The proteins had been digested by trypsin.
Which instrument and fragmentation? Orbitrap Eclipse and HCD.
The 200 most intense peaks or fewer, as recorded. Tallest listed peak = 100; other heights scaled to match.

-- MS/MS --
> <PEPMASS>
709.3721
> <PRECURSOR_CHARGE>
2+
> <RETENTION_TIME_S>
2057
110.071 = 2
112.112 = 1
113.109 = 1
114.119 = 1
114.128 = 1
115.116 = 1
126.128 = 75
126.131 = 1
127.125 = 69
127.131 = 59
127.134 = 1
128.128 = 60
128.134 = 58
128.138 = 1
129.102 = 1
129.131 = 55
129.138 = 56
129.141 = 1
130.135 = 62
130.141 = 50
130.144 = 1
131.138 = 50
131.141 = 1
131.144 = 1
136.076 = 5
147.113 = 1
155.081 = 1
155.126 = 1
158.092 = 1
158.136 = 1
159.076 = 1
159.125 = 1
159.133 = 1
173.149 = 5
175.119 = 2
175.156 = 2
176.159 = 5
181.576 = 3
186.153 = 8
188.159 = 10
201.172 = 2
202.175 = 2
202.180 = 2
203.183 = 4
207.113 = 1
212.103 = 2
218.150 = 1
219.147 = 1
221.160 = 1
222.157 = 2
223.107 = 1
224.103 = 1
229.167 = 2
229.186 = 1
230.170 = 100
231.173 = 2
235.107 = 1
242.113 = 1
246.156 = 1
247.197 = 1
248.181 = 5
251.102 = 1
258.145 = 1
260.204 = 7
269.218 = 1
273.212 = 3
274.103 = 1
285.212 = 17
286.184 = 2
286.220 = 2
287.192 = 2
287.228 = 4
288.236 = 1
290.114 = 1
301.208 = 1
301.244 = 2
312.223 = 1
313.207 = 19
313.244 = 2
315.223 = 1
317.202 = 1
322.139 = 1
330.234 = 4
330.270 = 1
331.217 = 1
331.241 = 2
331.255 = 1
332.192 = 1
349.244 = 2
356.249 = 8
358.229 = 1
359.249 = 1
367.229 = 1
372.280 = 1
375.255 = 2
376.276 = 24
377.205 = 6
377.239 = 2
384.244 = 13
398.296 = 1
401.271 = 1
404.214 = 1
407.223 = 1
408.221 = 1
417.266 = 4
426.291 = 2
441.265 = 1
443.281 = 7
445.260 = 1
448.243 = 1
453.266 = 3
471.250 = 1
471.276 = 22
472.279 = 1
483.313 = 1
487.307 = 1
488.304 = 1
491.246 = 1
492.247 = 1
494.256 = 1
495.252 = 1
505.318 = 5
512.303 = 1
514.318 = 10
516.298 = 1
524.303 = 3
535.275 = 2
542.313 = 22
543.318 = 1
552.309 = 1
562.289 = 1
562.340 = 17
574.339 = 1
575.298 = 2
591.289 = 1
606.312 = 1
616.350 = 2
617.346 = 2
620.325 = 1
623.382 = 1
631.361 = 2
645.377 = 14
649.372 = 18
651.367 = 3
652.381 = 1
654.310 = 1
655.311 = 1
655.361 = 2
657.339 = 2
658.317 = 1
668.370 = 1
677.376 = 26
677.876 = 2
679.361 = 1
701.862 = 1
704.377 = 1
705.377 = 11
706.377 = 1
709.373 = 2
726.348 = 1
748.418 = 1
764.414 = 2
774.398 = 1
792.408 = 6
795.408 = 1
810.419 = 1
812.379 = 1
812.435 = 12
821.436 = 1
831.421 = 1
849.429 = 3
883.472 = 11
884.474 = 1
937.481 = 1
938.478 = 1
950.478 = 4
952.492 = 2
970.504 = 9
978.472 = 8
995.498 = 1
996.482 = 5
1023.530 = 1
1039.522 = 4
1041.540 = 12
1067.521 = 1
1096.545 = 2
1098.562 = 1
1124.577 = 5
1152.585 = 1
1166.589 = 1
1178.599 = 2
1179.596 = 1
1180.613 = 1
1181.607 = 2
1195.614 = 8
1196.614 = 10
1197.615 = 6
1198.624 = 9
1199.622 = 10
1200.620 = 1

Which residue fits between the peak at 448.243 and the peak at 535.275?
The gap equals 87.032 and corresponds to serine (S), which has a residue mass of 87.032.

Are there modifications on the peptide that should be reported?
Yes; a TMT 6/10/11-plex tag on the N-terminus, oxidation on M1 and a TMT 6/10/11-plex tag on K9.

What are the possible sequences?
[TMT6plex]-M[Oxidation]ASAYSGEK[TMT6plex] [confident]

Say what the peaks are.
mz,ion
230.170,tag ion
126.128,reporter
127.125,reporter
130.135,reporter
128.128,reporter
127.131,reporter
128.134,reporter
129.138,reporter
129.131,reporter
131.138,reporter
130.141,reporter
677.376,prec-CH4SO++
376.276,y1
542.313,b4-CH4SO
471.276,b3-CH4SO
649.372,y4
562.340,y3
384.244,b2-CH4SO
812.435,y5
1041.540,y8
705.377,b5-CH4SO
883.472,y6
970.504,y7
978.472,b8-CH4SO
792.408,b6-CH4SO
377.205,b1
505.318,y2
136.076,Imm-Y
849.429,b7-CH4SO
709.373,prec++
231.173,tag ion M+1
535.275,b3
952.492,y7-H2O
677.876,prec-CH4SO++ M+1
631.361,y4-H2O
487.307,y2-H2O
448.243,b2
127.134,reporter
129.141,reporter
606.312,b4
126.131,reporter
1023.530,y8-H2O
359.249,y1-NH3
131.144,reporter
128.138,reporter
131.141,reporter
130.144,reporter
706.377,b5-CH4SO M+1
472.279,b3-CH4SO M+1
884.474,y6 M+1
795.408,y5-NH3
274.103,int SGE
322.139,int SAY
543.318,b4-CH4SO M+1

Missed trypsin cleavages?
None.

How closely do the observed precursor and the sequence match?
The computed m/z is 709.3735; the error is therefore -2.0 ppm.